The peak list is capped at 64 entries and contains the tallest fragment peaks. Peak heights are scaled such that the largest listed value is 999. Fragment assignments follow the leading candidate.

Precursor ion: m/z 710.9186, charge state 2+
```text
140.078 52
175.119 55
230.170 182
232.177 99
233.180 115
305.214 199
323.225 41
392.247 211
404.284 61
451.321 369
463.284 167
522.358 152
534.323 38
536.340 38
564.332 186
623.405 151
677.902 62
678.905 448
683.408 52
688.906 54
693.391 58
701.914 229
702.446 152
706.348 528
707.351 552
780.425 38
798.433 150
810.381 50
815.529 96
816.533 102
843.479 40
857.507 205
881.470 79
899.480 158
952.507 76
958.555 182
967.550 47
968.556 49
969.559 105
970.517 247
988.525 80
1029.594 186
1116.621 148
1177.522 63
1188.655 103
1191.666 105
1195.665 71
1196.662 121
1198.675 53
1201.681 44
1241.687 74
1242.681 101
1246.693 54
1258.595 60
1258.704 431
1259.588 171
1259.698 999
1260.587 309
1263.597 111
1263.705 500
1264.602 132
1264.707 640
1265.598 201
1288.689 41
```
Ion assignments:
451.32 → y1
522.36 → y2
623.41 → y3
857.51 → y5
958.56 → y6
1029.59 → y7
392.25 → b1
463.28 → b2
564.33 → b3
798.43 → b5
899.48 → b6
970.52 → b7
693.39 → b4-18
780.43 → b5-18
881.47 → b6-18
952.51 → b7-18
536.34 → a3
701.91 → parent-18^2
305.21 → whole tag
Match: [TMTpro]-SATFSTAK[TMTpro] (almost certain)
PTMs: a TMTpro tag on the N-terminus and a TMTpro tag on K8 | Protein match: Synergin gamma (Synrg, Q5SV85) | Protein's organism: Mus musculus | Measured neutral mass: 1419.823 Da | Cleavage: one end was not made by the enzyme | Stretches of unproven order: F4-S5

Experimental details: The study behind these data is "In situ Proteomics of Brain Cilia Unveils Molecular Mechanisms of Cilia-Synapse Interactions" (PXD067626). The biological material was derived from Mus musculus. The sample: extract: streptavidin-enriched biotinylated proteins; fraction: fraction 9. Digestion of the proteins employed trypsin. Note that fragmentation was by HCD.